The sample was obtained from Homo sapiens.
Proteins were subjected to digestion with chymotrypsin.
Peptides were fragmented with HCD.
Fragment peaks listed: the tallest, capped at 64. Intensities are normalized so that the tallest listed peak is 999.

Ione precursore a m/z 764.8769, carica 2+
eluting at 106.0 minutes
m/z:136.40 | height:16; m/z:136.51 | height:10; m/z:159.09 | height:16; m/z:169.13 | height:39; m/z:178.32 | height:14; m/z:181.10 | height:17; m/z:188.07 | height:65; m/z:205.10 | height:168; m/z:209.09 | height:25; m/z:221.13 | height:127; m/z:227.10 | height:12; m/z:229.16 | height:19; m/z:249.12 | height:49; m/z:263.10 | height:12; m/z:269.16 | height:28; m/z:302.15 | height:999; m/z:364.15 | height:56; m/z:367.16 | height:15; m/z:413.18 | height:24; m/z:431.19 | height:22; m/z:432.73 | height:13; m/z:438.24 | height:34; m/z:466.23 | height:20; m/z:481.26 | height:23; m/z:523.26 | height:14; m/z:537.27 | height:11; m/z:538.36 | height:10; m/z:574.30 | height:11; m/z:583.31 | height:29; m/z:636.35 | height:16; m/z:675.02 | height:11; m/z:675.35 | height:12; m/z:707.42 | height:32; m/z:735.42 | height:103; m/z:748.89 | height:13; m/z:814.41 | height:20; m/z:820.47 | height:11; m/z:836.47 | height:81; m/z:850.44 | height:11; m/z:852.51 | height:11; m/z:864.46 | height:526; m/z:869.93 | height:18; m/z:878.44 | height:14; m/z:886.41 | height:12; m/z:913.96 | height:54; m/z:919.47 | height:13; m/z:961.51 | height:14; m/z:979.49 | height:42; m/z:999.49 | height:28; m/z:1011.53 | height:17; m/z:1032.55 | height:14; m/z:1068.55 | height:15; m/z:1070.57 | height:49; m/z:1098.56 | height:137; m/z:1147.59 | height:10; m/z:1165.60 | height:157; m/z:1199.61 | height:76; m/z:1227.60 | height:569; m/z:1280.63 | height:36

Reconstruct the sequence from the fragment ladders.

With a charge of 2+, the precursor at m/z 764.8769 amounts to 1527.739 Da as a neutral molecule.

y series read C-terminus first; origin at water plus a proton (19.018):
y1 205.10: +186.08 = W
y2 302.15: +97.05 = P
y3 431.19: +129.04 = E
y 1011.53: +580.34 = a gap, not read here
y 1068.55: +57.02 = G
y 1165.60: +97.05 = P
y 1280.63: +115.03 = D
How far from the last y ion to MH+? 248.12 = a gap (could be F + T, in either order)

b ladder as read from the N-terminus, with a proton (1.007) as the base:
b2 249.12: +248.11 = a gap (could be F + T, in either order)
b3 364.15: +115.03 = D
b 886.41: +522.26 = a gap, not read here
b 999.49: +113.08 = L/I
b 1098.56: +99.07 = V
b 1227.60: +129.04 = E
Whole peptide (MH+, less water) minus the last b ion: 283.14 = a gap (could be P + W, in either order)

Across the two ladders, b 886.41 to the complement of y 1011.53: 368.19 = a gap, not read here

So far the sequence reads (248.11 Da)DPG(368.19 Da)LVEPW, with masses in place of the unread parts. I and L are not distinguished.

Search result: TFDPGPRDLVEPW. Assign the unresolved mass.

248.11: TF, 248.116 by calculation
368.19: PRD, 368.181 by calculation
Calculated mass 1527.736 Da; observed 1527.739 Da.

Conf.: confident, 99%
Matched peaks: y2+ (302.15), b11+ (1227.60), y1+ (205.10), y10+ (1165.60), b10+ (1098.56), a2+ (221.13), a11+ (1199.61), b3+ (364.15), b2+ (249.12), a10+ (1070.57), y11+ (1280.63), y10++ (583.31), b9+ (999.49), internal EP-H2O (209.09), y3-H2O+ (413.18), y3+ (431.19), y8+ (1011.53), imm. W (159.09), internal PGPRDL (636.35), internal DPGP (367.16), y9+ (1068.55), internal PGPRD (523.26), internal FD (263.10), internal EP (227.10), b8+ (886.41), y10-H2O++ (574.30), y10-H2O+ (1147.59)